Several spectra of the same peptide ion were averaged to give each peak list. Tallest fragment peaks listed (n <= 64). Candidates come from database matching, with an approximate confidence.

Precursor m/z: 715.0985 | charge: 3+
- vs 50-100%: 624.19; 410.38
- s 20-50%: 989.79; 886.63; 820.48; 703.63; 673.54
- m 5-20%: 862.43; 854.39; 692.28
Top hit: [iTRAQ4plex]-ESAK[iTRAQ4plex]DIINVK[iTRAQ4plex]PLIDR
P(correct): 60%
Next best: anything else (40%)
Annotated peaks: {"410.38": "b5 2+", "624.19": "y14 3+", "862.43": "b12-H2O 2+ or b12-NH3 2+"}

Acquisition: Organism: Arabidopsis thaliana. The data were collected using CID fragmentation. Fragment masses are of low resolution, good to about 0.5 m/z.